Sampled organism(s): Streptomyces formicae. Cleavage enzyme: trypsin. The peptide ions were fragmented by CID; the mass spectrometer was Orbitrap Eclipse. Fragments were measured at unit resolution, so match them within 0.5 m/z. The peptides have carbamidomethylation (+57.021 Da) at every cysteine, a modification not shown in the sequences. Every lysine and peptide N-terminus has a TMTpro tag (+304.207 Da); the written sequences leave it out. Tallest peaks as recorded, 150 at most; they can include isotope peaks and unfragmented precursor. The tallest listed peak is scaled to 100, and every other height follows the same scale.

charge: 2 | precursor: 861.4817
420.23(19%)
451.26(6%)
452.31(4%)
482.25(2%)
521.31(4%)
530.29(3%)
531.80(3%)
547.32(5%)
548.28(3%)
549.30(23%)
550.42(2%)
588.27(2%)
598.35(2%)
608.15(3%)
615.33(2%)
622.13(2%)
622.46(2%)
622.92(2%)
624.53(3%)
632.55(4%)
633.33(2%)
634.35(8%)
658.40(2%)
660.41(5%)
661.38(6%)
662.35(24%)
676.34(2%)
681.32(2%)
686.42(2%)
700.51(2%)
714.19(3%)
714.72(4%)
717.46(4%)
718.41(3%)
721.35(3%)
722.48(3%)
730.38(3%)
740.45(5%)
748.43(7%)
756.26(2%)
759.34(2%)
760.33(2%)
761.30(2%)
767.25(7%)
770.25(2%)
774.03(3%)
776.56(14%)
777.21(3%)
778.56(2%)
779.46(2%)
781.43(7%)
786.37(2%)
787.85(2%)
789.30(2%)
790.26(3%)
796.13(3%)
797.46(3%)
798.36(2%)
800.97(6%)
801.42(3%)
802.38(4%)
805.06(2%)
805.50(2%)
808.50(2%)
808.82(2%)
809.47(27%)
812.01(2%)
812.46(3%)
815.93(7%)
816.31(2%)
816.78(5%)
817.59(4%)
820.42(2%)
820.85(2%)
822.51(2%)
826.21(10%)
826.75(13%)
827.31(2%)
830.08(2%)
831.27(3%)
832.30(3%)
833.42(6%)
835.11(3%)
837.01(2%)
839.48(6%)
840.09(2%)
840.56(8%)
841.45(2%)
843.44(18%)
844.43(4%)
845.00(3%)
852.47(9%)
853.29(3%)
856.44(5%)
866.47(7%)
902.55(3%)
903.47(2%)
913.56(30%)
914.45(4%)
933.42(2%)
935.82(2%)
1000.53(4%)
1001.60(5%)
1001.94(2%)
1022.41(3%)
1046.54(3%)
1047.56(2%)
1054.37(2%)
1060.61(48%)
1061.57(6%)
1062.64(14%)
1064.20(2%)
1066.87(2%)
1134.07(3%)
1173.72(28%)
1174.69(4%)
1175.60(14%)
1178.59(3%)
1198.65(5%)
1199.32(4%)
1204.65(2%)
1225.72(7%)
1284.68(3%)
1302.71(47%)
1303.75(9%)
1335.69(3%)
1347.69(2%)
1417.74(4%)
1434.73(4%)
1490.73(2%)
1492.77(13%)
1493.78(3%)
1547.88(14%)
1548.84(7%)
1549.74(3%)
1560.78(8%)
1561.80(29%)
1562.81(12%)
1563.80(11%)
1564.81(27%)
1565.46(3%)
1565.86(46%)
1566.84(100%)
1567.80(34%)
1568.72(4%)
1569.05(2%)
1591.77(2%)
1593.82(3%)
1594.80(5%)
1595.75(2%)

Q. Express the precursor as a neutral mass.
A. Multiplying (m/z − 1.00728) by 2 gives a neutral mass of 1720.949 Da.

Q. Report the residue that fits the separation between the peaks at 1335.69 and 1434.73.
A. The step is 99.04; valine (V) has residue mass 99.07 and matches it.

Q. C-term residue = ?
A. Arginine (R).

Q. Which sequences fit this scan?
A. DEIFGPVLCVLR
Est. probability: 99%

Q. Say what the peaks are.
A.
y4	547.32
y5 +L	660.41
y7 +PV	856.44
y8 +G	913.56
y9 +F	1060.61
y10 +I	1173.72
y11 +E	1302.71
b1 +D	420.23
b2 +E	549.30
b3 +I	662.35
b4 +F	809.47
b5 +G	866.47
b7 +PV	1062.64
b8 +L	1175.60
b9 +C	1335.69
b10 +V	1434.73
b11 +L	1547.88
y4-NH3	530.29
y7-NH3	839.48
a2	521.31
a3	634.35
a4	781.43
precursor-H2O^2	852.47
b2 M+1	550.42
y8 M+1	914.45
y9 M+1	1061.57
y10 M+1	1174.69
y11 M+1	1303.75
b11 M+1	1548.84

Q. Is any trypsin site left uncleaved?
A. There are none.